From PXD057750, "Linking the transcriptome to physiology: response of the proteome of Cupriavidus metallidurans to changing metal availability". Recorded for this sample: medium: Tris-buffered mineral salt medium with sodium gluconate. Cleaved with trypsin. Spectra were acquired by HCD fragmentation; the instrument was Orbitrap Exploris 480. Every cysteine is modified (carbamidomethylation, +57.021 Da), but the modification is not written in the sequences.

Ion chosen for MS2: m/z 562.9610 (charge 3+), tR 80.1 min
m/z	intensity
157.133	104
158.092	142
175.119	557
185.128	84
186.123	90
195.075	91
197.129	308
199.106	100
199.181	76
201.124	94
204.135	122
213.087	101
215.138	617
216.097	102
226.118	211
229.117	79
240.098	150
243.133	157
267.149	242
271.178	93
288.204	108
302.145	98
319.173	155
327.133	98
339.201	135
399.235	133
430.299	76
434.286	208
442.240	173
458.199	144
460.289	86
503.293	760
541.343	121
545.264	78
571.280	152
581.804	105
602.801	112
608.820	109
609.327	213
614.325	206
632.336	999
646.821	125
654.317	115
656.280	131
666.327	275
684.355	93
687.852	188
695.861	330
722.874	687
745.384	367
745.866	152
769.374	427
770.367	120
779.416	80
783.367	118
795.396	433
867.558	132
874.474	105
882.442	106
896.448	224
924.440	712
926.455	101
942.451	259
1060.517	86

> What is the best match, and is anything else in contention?
ELLDRADEIESQLR 0.99

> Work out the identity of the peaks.
m/z 158.092: y1-NH3+
m/z 175.119: y1+
m/z 201.124: internal-LD-CO
m/z 215.138: a2+
m/z 216.097: internal-SQ
m/z 229.117: internal-LD
m/z 243.133: b2+
m/z 271.178: y2-NH3+
m/z 288.204: y2+
m/z 399.235: y3-NH3+
m/z 458.199: internal-DRAD
m/z 503.293: y4+
m/z 608.820: y10++
m/z 609.327: b5-H2O+
m/z 614.325: y5-H2O+
m/z 632.336: y5+
m/z 666.327: y11++
m/z 722.874: y12++
m/z 779.416: y13++
m/z 795.396: b7-H2O+
m/z 874.474: y7+
m/z 924.440: b8-H2O+
m/z 942.451: b8+
m/z 1060.517: y9+